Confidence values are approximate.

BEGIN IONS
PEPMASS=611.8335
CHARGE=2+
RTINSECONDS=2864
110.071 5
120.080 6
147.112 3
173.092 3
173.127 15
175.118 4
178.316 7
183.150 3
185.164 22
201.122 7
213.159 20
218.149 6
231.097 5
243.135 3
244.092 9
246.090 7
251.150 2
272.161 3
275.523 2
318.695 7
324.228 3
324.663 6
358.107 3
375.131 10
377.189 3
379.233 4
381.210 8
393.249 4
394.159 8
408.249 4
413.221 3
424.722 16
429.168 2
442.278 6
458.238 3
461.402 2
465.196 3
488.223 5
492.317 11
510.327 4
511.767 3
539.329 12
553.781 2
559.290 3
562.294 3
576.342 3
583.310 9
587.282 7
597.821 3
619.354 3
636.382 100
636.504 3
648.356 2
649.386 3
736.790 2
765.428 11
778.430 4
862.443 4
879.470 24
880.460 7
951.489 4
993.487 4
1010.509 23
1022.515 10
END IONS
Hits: {"VLMNEPPPGIR": 0.99}
Mods: none
Monoisotopic mass: 1221.6540 Da
Precursor mass error: -1.3 ppm
Matched intensity: 57%
Bonds covered: 8 of 10
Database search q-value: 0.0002
Neutral mass: 1221.652 Da
Residues the ladder does not order: P8-I10
Annotation: y1 at 175.118, y4 at 442.278, y5 at 539.329, y6 at 636.382, y6++ at 318.695, y7 at 765.428, y8 at 879.470, y9 at 1010.509, y10++ at 562.294, b2 at 213.159, b4 at 458.238, b5 at 587.282, y6-NH3 at 619.354, y8-NH3 at 862.443, y9-NH3 at 993.487, y10-NH3++ at 553.781, a2 at 185.164, a5 at 559.290, int NE at 244.092, int MN at 246.090, int MNE at 375.131

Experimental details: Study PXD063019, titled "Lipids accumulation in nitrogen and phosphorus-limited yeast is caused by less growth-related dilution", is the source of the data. Organisms in this study: Yarrowia lipolytica and Rhodotorula toruloides. Experimental condition: strain: IFO0880; material: cells; method: label-free data-dependent acquisition, Orbitrap Fusion Lumos. Peptides were produced with trypsin as the protease. Peptide fragmentation: HCD.